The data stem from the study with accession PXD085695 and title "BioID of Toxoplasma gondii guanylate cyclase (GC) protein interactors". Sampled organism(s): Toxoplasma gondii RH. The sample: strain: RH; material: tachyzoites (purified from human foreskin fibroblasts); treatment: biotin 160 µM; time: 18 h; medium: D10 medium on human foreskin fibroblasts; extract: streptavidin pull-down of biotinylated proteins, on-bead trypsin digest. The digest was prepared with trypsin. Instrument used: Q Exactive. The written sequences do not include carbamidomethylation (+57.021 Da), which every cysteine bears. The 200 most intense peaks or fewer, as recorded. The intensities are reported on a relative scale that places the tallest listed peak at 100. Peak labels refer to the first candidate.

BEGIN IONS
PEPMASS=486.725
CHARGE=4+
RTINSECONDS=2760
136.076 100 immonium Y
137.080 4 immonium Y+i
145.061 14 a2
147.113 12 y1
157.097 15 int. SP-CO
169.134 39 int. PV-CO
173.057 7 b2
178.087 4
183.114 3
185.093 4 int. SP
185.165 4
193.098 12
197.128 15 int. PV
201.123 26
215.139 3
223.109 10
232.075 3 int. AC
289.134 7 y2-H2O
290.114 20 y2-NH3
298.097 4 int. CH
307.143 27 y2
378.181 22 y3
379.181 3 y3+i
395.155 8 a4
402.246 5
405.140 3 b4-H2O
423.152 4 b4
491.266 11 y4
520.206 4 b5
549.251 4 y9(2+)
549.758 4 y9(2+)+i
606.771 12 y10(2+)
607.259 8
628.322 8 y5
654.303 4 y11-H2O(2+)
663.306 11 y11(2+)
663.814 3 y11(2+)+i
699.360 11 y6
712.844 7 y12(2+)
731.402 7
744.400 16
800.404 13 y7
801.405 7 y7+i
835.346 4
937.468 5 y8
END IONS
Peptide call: N[Deamidated]GYSPVIDCHTAHIACK
ID confidence: secure
Also possible: none found
Modified residues: deamidation on N1 | Molecular formula: C82H126N24O27S2 | Monoisotopic mass: 1942.8666 Da | Bonds covered: 14 of 16 | Source protein: Elongation factor 1-alpha (BN1205_013060, A0A0F7US18) | Taxon: Toxoplasma gondii | Precursor neutral mass: 1942.871 Da | Order not shown by the fragments: N1-G2, Y3-S4